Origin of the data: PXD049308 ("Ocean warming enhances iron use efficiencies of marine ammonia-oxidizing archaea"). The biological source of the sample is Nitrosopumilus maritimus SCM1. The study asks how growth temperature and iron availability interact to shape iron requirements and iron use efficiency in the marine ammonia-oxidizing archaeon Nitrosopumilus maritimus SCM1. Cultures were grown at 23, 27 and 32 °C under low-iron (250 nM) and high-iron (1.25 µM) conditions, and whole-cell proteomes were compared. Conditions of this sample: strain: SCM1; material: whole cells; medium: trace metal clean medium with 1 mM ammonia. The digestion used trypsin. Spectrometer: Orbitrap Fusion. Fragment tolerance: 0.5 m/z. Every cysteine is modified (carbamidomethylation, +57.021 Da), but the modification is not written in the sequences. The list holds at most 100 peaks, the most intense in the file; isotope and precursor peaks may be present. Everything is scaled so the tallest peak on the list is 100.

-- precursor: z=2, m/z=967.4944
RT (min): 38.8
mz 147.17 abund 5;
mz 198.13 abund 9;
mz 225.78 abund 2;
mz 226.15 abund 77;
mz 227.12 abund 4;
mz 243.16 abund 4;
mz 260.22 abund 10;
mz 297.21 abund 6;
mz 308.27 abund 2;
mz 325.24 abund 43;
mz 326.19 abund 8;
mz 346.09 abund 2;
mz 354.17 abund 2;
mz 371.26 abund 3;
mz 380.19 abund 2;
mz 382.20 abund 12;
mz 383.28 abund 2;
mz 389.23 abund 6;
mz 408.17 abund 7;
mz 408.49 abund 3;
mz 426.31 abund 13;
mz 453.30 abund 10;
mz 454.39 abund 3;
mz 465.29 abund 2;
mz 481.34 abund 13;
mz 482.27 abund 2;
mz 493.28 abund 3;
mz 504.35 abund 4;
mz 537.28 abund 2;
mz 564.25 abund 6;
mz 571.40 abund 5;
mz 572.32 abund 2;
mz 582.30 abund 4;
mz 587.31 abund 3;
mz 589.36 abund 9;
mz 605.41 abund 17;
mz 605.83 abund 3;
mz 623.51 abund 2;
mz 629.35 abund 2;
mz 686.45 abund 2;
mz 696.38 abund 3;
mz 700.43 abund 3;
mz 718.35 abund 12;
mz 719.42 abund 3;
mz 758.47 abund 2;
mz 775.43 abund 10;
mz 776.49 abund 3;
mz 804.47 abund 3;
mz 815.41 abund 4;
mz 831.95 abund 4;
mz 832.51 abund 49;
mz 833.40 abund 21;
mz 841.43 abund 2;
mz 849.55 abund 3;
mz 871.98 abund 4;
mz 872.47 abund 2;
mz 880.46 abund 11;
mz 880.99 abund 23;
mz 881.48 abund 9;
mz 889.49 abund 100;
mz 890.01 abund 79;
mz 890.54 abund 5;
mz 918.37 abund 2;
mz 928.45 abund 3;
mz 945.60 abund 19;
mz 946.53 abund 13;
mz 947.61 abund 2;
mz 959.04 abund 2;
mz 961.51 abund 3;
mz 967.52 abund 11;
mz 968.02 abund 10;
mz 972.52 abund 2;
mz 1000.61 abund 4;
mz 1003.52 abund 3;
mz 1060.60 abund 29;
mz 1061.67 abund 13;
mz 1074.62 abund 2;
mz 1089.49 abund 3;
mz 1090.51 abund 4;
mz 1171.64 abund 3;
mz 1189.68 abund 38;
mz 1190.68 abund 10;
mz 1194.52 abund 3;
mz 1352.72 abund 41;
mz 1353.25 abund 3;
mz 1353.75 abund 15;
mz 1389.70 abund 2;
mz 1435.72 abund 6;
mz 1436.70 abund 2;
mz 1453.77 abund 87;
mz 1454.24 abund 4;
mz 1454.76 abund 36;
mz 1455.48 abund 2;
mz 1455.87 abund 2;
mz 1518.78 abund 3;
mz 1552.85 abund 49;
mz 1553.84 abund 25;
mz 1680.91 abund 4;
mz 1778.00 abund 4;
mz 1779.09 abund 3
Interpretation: GVPQVTYEDIGGLTDEIK
How sure: confident
Alternative assignments: nothing close
PTMs: none
Calculated mass: 1932.9680 Da
Error: +3.2 ppm
Matched intensity: 65%
Bonds covered: 16 of 17
Protein: AAA family ATPase, CDC48 subfamily (Nmar_0101, A9A140)
Protein's organism: Nitrosopumilus maritimus
Precursor neutral mass: 1932.974 Da
Fragment assignments: 147.17 = y1+; 226.15 = a3+; 243.16 = y2-NH3+; 260.22 = y2+; 354.17 = a4+; 371.26 = y3-H2O+; 382.20 = b4+; 383.28 = b4+ isotope; 389.23 = y3+; 453.30 = a5+; 481.34 = b5+; 482.27 = b5+ isotope; 504.35 = y4+; 582.30 = b6+; 587.31 = y5-H2O+; 605.41 = y5+; 700.43 = y6-H2O+; 718.35 = y6+; 719.42 = y6+ isotope; 758.47 = y7-NH3+; 775.43 = y7+; 776.49 = y7+ isotope; 815.41 = y8-NH3+; 832.51 = y8+; 833.40 = y8+ isotope; 880.46 = y16-H2O++; 889.49 = y16++; 945.60 = y9+; 946.53 = y9+ isotope; 961.51 = a9+; 972.52 = b9-NH3+; 1060.60 = y10+; 1061.67 = y10+ isotope; 1074.62 = a10+; 1171.64 = y11-H2O+; 1189.68 = y11+; 1190.68 = y11+ isotope; 1352.72 = y12+; 1435.72 = y13-H2O+; 1453.77 = y13+; 1552.85 = y14+; 1553.84 = y14+ isotope; 1680.91 = y15+; 1778.00 = y16+; 1779.09 = y16+ isotope